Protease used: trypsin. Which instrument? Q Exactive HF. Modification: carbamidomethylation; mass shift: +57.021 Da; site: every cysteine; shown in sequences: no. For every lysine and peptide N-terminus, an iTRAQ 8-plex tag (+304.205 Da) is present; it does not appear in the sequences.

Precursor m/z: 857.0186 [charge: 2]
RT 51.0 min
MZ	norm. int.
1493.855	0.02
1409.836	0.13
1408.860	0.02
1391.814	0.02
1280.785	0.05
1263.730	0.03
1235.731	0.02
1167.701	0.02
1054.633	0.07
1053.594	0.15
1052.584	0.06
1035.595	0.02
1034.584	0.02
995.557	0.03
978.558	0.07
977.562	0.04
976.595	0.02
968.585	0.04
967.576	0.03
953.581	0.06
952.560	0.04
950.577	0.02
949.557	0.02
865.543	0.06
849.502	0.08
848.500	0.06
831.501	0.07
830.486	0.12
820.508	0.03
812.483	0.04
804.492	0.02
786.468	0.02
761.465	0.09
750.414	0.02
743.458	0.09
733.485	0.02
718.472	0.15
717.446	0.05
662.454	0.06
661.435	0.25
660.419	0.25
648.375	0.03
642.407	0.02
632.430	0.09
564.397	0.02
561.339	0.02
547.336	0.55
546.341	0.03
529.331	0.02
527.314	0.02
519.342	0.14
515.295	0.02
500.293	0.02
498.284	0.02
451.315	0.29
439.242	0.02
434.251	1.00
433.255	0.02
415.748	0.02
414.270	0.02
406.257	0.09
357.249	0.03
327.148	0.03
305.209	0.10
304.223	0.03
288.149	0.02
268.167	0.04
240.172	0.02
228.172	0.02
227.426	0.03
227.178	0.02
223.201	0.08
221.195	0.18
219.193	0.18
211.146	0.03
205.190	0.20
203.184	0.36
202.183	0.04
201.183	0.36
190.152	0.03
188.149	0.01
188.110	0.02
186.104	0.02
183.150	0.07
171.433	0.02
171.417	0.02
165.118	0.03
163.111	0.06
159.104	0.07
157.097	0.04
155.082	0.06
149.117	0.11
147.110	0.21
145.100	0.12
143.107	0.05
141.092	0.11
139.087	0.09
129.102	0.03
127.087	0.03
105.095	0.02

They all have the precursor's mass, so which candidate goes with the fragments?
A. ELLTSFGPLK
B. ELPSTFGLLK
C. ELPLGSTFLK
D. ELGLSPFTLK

ELLTSFGPLK, labeled A.

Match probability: 99%
Fragment matches: 434.251 -> b1 | 547.336 -> b2 | 451.315 -> y1 | 660.419 -> b3 | 718.472 -> y4 | 519.342 -> a2 | 830.486 -> b5-H2O | 305.209 -> whole tag | 743.458 -> b4-H2O | 406.257 -> a1 | 632.430 -> a3 | 761.465 -> b4 | 848.500 -> b5 | 865.543 -> y5 | 155.082 -> internal GP | 1052.584 -> b7 | 952.560 -> y6 | 977.562 -> b6-H2O | 127.087 -> internal GP-CO | 820.508 -> a5 | 995.557 -> b6 | 967.576 -> a6 | 1035.595 -> y7-H2O | 642.407 -> b3-H2O | 1034.584 -> b7-H2O | 527.314 -> y7 2+ | 564.397 -> y2 | 529.331 -> b2-H2O